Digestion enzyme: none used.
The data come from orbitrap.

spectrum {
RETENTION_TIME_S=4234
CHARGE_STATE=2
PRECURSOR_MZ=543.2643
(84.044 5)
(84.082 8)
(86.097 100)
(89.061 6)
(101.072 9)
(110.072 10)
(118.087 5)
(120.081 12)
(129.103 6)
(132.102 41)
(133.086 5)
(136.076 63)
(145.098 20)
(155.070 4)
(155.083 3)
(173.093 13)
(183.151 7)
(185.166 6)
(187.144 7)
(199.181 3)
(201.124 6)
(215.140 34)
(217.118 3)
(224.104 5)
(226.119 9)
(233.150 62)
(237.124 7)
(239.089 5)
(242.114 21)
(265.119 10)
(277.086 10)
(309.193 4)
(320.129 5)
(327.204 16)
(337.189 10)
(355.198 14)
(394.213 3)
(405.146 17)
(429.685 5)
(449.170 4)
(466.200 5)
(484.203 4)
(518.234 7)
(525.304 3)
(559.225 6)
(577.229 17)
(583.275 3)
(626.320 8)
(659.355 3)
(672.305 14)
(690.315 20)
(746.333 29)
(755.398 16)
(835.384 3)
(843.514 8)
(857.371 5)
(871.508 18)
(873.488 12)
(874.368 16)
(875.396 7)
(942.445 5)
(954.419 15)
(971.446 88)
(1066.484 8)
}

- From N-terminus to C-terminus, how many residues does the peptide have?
  A total of 9 residues.

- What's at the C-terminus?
  Leucine or isoleucine (L/I)

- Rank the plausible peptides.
  TAM(ox)EQLYTL (near certain)

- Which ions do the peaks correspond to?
  Imm-E-H2O (84.044) | Imm-L/I (86.097) | Imm-Q (101.072) | y1 (132.102) | Imm-Y (136.076) | a2 (145.098) | b2-H2O (155.083) | b2 (173.093) | y2-H2O (215.140) | y2 (233.150) | YT-CO internal (237.124) | YT internal (265.119) | M(ox)E internal (277.086) | b3 (320.129) | M(ox)EQ internal (405.146) | b4 (449.170) | b5-H2O (559.225) | b5 (577.229) | b6-CH4SO (626.320) | b6-H2O (672.305) | b6 (690.315) | b8 (954.419)

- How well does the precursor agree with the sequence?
  The calculated m/z is 543.2628, so the error is +2.7 ppm.